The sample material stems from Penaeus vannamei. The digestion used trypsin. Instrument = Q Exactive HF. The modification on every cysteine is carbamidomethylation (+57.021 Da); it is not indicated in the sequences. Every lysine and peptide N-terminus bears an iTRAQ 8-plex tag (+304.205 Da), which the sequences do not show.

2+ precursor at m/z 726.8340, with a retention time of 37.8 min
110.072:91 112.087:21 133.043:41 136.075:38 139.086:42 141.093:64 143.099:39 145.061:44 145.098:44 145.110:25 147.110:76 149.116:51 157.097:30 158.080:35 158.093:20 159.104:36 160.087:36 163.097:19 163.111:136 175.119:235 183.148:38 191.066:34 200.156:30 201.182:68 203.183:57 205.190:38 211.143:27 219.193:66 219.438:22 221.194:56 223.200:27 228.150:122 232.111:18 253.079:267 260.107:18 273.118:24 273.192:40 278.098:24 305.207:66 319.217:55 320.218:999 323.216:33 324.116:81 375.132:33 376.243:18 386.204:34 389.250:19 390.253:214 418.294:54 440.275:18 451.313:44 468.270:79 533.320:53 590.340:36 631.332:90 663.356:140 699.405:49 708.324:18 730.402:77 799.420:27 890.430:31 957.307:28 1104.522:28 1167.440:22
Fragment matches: 133.043 (imm(C(cam))) | 136.075 (imm(Y)) | 191.066 (y2) | 278.098 (y3) | 305.207 (tag ion) | 440.275 (a1) | 468.270 (b1) | 631.332 (b2) | 730.402 (b3) | 890.430 (b4) | 1104.522 (b6)
Interpretation: YYVCVDASGD
Certainty: probable
Explained intensity: 12%
Source protein: Chitin-binding type-2 domain-containing protein (C7M84_008580, A0A3R7PPG5)
Protein positions: 45-54
Taxon: Penaeus vannamei
Termini: one end was not made by the enzyme